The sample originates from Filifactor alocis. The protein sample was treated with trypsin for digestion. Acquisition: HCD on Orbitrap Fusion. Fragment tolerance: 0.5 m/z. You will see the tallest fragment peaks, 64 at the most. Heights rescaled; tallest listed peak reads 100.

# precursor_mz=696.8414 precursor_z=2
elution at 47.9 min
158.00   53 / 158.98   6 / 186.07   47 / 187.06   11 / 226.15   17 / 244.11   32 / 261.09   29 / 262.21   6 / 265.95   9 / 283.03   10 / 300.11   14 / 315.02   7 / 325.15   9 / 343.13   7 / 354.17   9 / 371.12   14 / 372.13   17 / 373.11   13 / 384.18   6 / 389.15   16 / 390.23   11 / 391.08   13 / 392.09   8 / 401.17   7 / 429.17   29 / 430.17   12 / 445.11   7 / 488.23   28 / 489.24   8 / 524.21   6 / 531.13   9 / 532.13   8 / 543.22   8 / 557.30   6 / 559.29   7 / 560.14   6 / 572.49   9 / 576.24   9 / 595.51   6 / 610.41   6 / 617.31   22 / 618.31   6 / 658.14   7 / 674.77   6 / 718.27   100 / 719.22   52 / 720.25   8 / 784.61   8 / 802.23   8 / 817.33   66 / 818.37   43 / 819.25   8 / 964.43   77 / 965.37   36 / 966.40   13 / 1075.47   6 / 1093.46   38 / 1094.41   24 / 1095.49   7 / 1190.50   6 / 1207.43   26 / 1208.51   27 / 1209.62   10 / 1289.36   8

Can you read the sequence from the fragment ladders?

The precursor at m/z 696.8414, charge 2+, has a neutral mass of 1391.668 Da.

y ladder (C-terminus first), start = water + proton (19.018):
y2 261.09: +242.07 = a gap consistent with E + L/I, or K/Q + N
y3 389.15: +128.06 = K/Q
y4 488.23: +99.08 = V
y5 617.31: +129.08 = E
y6 718.27: +100.96 = T
y7 817.33: +99.06 = V
y8 964.43: +147.10 = F
y9 1093.46: +129.03 = E
y10 1207.43: +113.97 = N
Delta mass, final y ion to intact peptide (MH+): 185.25 = a gap consistent with A + N, or G + K/Q

b ladder from the N-terminus, baseline proton = 1.007:
b2 186.07: +185.06 = a gap consistent with A + N, or G + K/Q
b3 300.11: +114.04 = N
b4 429.17: +129.06 = E
b5 576.24: +147.07 = F

Result: {185.06}NEFVTEV(K/Q){242.07}, incomplete where a mass is shown.

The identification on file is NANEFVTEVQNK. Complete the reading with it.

NA weighs 185.080, for the gap of 185.06.
NK weighs 242.138, for the gap of 242.07.
Total: 1391.668 Da calculated, 1391.668 Da from the precursor.

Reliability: 99%
Peaks accounted for: 158.00 -> a2 | 186.07 -> b2 | 244.11 -> y2-NH3 | 261.09 -> y2 | 283.03 -> b3-NH3 | 300.11 -> b3 | 371.12 -> y3-H2O | 372.13 -> y3-NH3 | 389.15 -> y3 | 401.17 -> a4 | 429.17 -> b4 | 430.17 -> b4+i | 488.23 -> y4 | 489.24 -> y4+i | 559.29 -> b5-NH3 | 576.24 -> b5 | 617.31 -> y5 | 618.31 -> y5+i | 658.14 -> b6-NH3 | 718.27 -> y6 | 719.22 -> y6+i | 817.33 -> y7 | 818.37 -> y7+i | 964.43 -> y8 | 965.37 -> y8+i | 1075.47 -> y9-H2O | 1093.46 -> y9 | 1094.41 -> y9+i | 1190.50 -> y10-NH3 | 1207.43 -> y10